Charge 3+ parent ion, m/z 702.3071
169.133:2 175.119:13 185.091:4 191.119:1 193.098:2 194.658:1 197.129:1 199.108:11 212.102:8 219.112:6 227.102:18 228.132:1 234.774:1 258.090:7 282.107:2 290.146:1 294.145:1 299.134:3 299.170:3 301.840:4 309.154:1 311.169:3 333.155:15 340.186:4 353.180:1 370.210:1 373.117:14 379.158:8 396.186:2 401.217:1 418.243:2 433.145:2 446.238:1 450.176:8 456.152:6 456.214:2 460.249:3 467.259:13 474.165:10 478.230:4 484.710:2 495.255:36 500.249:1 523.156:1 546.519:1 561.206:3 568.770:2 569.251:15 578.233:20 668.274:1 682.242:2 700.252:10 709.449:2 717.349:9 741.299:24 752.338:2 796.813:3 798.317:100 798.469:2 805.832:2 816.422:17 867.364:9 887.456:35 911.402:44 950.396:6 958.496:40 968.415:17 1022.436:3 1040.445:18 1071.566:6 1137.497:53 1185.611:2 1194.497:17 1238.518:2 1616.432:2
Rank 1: SPNPVPC(+57.02)DTPELGYQC(+57.02)DR
Posterior probability: 99%
Monoisotopic mass: 2103.8990 Da | Error: +0.2 ppm | Matched intensity: 72% | Bond coverage: 15 of 17 | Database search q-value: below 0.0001 | Source protein: 3-phytase (SMACR_00997, A0A8S8ZJ10) | Protein positions: 119-136 | Taxon: Sordaria macrospora | Measured neutral mass: 2103.899 Da
What each peak is:
ion	m/z
y1	175.119
y2	290.146
y3	450.176
y4	578.233
y5	741.299
y6	798.317
y7	911.402
y8	1040.445
y9	1137.497
y9++	569.251
y13++	805.832
b2	185.091
b3	299.134
b4	396.186
b5	495.255
b7	752.338
b8	867.364
b9	968.415
b11	1194.497
y3-NH3	433.145
y4-NH3	561.206
y8-H2O	1022.436
b3-NH3	282.107
b4-NH3	379.158
b5-NH3	478.230
b9-H2O	950.396
a5	467.259
int PV-CO	169.133
int PV	197.129
int TP	199.108
int PN	212.102
int PE	227.102
int PC(+57.02)	258.090
int PNP	309.154
int NPV	311.169
int PEL	340.186
int PC(+57.02)D	373.117
int PC(+57.02)DT	474.165

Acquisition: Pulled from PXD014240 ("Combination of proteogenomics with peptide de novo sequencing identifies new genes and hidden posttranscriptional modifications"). Taxon: Sordaria macrospora. Proteins were cut into peptides with trypsin.